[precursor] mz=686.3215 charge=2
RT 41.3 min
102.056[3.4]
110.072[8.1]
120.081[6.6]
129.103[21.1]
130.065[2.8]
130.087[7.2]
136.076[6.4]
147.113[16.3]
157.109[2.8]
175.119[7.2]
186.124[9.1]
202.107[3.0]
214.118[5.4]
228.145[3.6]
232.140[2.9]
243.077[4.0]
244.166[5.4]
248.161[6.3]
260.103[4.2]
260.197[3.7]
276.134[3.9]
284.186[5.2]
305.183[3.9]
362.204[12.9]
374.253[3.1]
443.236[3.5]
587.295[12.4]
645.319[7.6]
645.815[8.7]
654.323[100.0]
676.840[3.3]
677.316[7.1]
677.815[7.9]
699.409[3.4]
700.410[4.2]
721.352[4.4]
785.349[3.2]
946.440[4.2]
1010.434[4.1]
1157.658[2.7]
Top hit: RAPFDM(ox)FEGGTK
Conf.: 99%
Other contenders: none
PTMs: oxidation on M6; Mass error: -0.3 ppm; Matched intensity: 67%; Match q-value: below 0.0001; Taxon: Ectocarpus siliculosus; Precursor neutral mass: 1370.628 Da; Residues the ladder does not order: R1-A2, P3-D5, M6-E8
Annotated peaks: immonium E (102.056) | immonium F (120.081) | y1-H2O (129.103) | y1-NH3 (130.087) | y1 (147.113) | b2 (228.145) | y2 (248.161) | y3 (305.183) | y4 (362.204) | b5 (587.295) | parent-CH4SO++ (654.323) | parent-H2O++ (677.316) | parent-NH3++ (677.815) | y7-CH4SO (721.352) | y7 (785.349) | b8-CH4SO (946.440) | b8 (1010.434)

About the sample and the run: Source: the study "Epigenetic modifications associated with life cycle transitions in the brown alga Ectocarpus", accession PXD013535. Sample organism: Ectocarpus siliculosus. Recorded for this sample: strain: Ec32; material: histones from isolated nuclei; extract: acid-extracted histones, SDS-PAGE gel band, protease digest. Protease used: trypsin. Fragmentation was carried out by HCD, with Q Exactive HF-X as the instrument.